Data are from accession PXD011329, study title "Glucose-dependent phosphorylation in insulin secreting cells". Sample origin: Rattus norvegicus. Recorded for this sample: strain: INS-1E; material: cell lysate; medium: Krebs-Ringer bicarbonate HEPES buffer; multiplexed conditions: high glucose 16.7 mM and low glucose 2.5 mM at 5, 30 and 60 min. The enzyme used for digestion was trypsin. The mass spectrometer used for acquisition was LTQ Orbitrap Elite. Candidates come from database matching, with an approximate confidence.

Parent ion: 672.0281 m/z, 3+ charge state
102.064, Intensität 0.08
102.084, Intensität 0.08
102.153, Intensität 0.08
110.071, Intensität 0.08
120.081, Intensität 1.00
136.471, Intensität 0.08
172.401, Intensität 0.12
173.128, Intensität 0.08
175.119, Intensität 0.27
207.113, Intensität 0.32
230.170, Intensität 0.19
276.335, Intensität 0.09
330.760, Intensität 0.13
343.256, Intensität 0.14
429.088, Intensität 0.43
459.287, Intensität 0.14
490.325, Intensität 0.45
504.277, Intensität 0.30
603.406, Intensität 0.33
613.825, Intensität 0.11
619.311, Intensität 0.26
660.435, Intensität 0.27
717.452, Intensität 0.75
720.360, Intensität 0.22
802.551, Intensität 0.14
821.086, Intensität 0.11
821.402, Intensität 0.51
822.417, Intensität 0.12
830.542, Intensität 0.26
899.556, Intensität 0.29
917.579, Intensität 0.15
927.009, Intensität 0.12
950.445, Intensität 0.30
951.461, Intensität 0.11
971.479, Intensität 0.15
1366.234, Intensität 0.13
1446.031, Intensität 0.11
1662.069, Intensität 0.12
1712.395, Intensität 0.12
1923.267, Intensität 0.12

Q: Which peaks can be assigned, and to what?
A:
  120.081 F immonium
  175.119 y1
  230.170 tag ion
  343.256 b1
  490.325 b2
  504.277 y4
  603.406 b3
  619.311 y5
  660.435 b4
  717.452 b5
  720.360 y6
  821.402 y7
  830.542 b6
  899.556 b7-18
  917.579 b7
  950.445 y8

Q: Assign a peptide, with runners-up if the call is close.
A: [+229.1629]-LFIGGLSFETTDESLR
How sure: almost certain, 99%

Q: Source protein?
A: Heterogeneous nuclear ribonucleoprotein A1 (Hnrnpa1, P04256), residues 16 to 31.

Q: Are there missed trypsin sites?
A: Count: 0.